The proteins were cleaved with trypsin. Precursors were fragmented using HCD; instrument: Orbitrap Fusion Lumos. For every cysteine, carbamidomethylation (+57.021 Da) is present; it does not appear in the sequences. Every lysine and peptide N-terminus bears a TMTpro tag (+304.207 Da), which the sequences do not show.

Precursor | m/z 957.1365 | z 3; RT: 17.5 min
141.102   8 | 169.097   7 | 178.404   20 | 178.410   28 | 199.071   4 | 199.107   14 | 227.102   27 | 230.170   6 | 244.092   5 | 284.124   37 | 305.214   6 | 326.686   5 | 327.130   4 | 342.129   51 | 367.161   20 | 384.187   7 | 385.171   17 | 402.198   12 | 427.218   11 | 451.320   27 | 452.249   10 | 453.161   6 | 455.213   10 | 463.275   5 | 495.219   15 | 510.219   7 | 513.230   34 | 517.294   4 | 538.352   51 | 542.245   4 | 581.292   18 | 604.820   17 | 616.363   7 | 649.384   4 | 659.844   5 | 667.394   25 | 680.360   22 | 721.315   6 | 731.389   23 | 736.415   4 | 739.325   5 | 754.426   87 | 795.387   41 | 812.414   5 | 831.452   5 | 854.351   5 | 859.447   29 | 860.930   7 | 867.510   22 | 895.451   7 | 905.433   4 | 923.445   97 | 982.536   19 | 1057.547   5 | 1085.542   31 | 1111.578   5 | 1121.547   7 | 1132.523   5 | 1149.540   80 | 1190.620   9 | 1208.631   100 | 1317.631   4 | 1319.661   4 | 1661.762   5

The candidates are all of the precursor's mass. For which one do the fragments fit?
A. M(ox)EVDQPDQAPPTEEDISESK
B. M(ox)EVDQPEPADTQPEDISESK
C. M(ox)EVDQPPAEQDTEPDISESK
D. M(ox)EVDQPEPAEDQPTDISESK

Option B.

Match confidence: 99%
Assignments:
141.102: PA-28 internal
169.097: PA internal
199.107: PE-28 internal
227.102: PE internal
244.092: DQ internal
284.124: PAD internal
305.214: tag ion
342.129: PED internal
385.171: PADT internal
451.320: y1
452.249: b1
455.213: PEDI internal
510.219: PEPAD internal
513.230: PADTQ internal
517.294: b2-64
538.352: y2
542.245: PEDIS internal
581.292: b2
604.820: y8^2
616.363: b3-64
649.384: y3-18
659.844: y9-18^2
667.394: y3
680.360: b3
731.389: b4-64
736.415: y4-18
754.426: y4
795.387: b4
859.447: b5-64
860.930: y13^2
867.510: y5
895.451: a5
905.433: b5-18
923.445: b5
982.536: y6
1085.542: b7-64
1111.578: y7
1121.547: a7
1132.523: b7-17
1149.540: b7
1190.620: y8-18
1208.631: y8
1317.631: b9
1319.661: y9-17
1661.762: b12